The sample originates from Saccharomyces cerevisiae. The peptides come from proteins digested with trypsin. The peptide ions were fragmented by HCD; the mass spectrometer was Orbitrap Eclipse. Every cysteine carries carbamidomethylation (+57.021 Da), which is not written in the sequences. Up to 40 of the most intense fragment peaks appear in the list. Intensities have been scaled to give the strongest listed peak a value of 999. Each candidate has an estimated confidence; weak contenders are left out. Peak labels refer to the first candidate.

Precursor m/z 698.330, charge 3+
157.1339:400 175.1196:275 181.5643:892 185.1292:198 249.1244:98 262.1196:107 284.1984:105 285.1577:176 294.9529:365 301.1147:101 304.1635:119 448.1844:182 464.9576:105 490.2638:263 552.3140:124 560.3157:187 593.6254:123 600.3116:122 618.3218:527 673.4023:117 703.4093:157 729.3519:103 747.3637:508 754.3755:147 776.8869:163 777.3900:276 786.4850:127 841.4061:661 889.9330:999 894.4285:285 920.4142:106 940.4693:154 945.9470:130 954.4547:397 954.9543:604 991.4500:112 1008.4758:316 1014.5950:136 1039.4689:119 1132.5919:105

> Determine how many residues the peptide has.
A total of 17 residues.

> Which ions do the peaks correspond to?
y1 +R 175.1196, y2 +E 304.1635, y4 +SV 490.2638, y5 +Q 618.3218, y6 +E 747.3637, y7 +F 894.4285, y8 +N 1008.4758, b4 448.1844, y5-H2O 600.3116, y6-H2O 729.3519, y8-NH3 991.4500, b8-H2O 920.4142, int(GQD) 301.1147

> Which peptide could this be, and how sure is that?
FGQDLFETFNFEQSVER (confidence 99%)

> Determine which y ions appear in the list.
y1, y2, y4, y5, y6, y7 and y8.